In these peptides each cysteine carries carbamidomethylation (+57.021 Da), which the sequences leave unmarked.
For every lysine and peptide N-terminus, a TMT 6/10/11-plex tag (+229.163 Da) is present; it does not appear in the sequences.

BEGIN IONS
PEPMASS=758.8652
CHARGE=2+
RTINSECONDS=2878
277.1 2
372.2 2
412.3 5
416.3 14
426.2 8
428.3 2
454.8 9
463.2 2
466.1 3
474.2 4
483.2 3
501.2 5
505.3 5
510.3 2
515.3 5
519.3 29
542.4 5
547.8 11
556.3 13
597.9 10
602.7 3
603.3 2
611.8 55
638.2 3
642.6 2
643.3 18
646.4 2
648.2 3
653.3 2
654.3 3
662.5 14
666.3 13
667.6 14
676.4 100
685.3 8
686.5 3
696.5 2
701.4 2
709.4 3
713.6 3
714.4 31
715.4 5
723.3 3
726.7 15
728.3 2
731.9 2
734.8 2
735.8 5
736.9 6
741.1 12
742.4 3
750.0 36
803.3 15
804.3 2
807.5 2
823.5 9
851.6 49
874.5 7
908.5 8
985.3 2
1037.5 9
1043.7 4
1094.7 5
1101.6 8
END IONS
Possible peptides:
* ADVQAHGEGQEF (0.99)
Calculated mass: 1515.7157 Da; Mass error: +0.1 ppm; Bond coverage: 10 of 11; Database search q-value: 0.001; Protein: Inter-alpha-trypsin inhibitor heavy chain H1 (ITIH1, P19827)
Fragment annotation: 666.3 y6, 803.3 y7, 874.5 y8, 1101.6 y10, 416.3 b2, 515.3 b3, 643.3 b4, 714.4 b5, 851.6 b6, 426.2 b6^2+, 908.5 b7, 454.8 b7^2+, 1037.5 b8, 519.3 b8^2+, 547.8 b9^2+, 611.8 b10^2+, 676.4 b11^2+, 277.1 y2-H2O, 463.2 y4-NH3, 985.3 y9-NH3, 696.5 b5-H2O, 823.5 a6, 750.0 parent-H2O^2+, 715.4 b5 isotope, 804.3 y7 isotope

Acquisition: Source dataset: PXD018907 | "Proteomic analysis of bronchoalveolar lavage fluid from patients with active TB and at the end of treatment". The sample was sourced from Homo sapiens. The sample: material: bronchoalveolar lavage fluid supernatant; mixed groups: active TB pretreatment and end of treatment in one TMT set; extract: albumin and IgG depleted, C18 StageTip fractionated peptides; fraction: fraction 1. Proteolysis was carried out with trypsin. Instrument: Orbitrap Fusion Lumos; fragmentation: CID. Fragment m/z values are accurate only to about 0.5.